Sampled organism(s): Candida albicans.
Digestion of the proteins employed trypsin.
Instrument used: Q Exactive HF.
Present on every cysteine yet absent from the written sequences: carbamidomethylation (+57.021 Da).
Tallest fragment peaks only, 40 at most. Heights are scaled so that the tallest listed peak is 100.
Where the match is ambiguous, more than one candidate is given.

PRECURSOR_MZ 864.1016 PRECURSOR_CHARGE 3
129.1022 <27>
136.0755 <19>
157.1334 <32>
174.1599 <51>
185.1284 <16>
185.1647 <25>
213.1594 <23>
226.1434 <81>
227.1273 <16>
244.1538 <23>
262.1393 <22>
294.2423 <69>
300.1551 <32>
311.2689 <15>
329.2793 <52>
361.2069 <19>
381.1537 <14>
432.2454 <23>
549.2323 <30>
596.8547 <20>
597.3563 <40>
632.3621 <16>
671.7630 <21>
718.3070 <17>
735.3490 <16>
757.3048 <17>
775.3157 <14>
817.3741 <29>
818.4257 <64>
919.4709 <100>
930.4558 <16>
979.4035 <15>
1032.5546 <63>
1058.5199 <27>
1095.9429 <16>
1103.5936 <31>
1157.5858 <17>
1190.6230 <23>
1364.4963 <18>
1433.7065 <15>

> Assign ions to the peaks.
262.1393 y2 +DK, 361.2069 y3 +V, 432.2454 y4 +A, 632.3621 y6 +SL, 818.4257 y8 +GE, 919.4709 y9 +T, 1032.5546 y10 +I, 1103.5936 y11 +A, 1190.6230 y12 +S, 1433.7065 y14 +DQ, 213.1594 b2 +IV, 817.3741 b7, 930.4558 b8 +L, 1058.5199 b9 +Q, 1157.5858 b10 +V, 129.1022 y1-18, 185.1647 a2, 157.1334 int. AI-28, 185.1284 int. AI

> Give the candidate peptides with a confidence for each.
{"IVSEDCLLQVDQSAITGESLAVDK": "99%"}